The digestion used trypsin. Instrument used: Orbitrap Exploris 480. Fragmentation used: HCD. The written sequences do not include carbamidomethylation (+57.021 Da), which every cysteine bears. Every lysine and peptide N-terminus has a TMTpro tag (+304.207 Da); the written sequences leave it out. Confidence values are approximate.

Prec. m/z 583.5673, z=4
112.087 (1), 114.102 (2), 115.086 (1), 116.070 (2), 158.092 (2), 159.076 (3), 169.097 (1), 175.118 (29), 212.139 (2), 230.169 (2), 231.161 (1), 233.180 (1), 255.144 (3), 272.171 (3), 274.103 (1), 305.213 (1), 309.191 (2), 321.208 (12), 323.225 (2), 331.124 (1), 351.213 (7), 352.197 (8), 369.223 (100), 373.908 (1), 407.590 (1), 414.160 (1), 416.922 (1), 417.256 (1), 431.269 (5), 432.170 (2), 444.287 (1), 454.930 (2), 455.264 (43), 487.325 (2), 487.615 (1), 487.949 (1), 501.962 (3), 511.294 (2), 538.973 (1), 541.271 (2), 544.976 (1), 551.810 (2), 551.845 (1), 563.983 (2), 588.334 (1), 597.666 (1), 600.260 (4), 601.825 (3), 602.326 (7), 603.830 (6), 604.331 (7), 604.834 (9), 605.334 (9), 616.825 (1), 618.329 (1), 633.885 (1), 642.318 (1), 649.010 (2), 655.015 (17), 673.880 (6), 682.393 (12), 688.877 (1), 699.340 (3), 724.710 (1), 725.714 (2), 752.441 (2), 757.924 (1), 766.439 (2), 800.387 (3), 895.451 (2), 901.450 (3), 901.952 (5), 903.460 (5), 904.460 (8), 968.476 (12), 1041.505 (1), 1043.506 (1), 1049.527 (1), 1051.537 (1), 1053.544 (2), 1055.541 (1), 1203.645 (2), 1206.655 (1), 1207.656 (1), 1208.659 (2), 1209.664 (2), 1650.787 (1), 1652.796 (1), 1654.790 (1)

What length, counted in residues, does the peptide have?
It contains 16 residues.

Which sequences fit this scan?
RPKEEDPATGTGDPPR
Estimated confidence: confident
Competing matches: none

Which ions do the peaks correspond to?
369.223 y3; 455.264 b6+++; 175.118 y1; 655.015 b13+++; 968.476 y10; 682.393 b6++; 352.197 y3-NH3; 351.213 y3-H2O; 673.880 b6-NH3++; 272.171 y2; 255.144 y2-NH3; 699.340 y7; 800.387 y8; 159.076 internal TG; 766.439 b8++; 511.294 b8+++; 563.983 b10+++; 487.325 b3-NH3++; 158.092 y1-NH3; 541.271 y5; 231.161 b1++; 757.924 b8-NH3++; 274.103 internal TGD; 305.213 whole tag; 487.949 b7+++ M+1; 373.908 b4+++; 112.087 Imm-R-NH3; 417.256 b5+++ M+1; 331.124 internal GTGD; 597.666 b11+++; 544.976 b9+++; 551.845 b4-NH3++; 416.922 b5+++; 169.097 internal PA; 487.615 b7+++; 642.318 y6

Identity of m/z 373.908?
For m/z 373.908, the assignment is b4+++: the first 4 residues (RPKE), charge 3+.

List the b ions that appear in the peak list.
b1, b4, b5, b6, b7, b8, b9, b10, b11 and b13.

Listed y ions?
y1, y2, y3, y5, y6, y7, y8 and y10.

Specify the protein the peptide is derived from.
Ubiquitin carboxyl-terminal hydrolase 5 (USP5, P45974), residues 78 to 93.